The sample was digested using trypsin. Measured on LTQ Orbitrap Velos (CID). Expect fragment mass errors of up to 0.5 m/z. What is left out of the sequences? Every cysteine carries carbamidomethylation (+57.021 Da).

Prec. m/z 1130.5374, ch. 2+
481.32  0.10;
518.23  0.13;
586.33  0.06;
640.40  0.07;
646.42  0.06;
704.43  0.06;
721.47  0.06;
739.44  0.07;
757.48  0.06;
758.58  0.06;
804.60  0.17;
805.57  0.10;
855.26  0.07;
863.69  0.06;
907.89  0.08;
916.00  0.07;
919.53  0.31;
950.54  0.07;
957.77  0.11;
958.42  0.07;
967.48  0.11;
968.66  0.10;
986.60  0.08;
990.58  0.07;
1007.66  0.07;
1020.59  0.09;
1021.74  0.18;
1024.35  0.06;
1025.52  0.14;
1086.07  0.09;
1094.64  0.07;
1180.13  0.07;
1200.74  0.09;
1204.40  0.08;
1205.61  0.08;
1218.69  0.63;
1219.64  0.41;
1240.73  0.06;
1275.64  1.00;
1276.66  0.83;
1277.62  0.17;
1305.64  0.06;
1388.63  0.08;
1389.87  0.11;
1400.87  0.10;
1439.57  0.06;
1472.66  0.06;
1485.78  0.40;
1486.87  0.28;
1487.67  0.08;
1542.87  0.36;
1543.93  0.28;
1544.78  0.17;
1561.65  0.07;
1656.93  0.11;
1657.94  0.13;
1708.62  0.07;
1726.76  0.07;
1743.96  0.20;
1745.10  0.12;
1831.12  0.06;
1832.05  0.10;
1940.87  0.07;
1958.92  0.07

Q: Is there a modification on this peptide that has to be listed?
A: Yes. Modification list: a heavy SILAC label on K22.

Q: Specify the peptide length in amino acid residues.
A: The peptide is 22 residues long.

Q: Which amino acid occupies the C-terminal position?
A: Lysine (K)

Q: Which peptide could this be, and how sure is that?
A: EAQTSSNGPLGPTTDSAQSEFK(+8.01)
Chance of being right: 99%

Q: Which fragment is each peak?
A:
518.23  y4
586.33  b6-18
646.42  y5
757.48  b8-18
804.60  y7
805.57  y7 isotope
863.69  y17-18^2+
916.00  y18^2+
919.53  y8
957.77  y19-18^2+
967.48  b10-18
1020.59  y9
1021.74  y20-18^2+
1025.52  b11-17
1200.74  y11-18
1218.69  y11
1219.64  y11 isotope
1240.73  b13
1275.64  y12
1276.66  y12 isotope
1388.63  y13
1485.78  y14
1486.87  y14 isotope
1542.87  y15
1543.93  y15 isotope
1656.93  y16
1657.94  y16 isotope
1743.96  y17
1745.10  y17 isotope
1940.87  b20-18
1958.92  b20

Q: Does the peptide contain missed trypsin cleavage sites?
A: None present.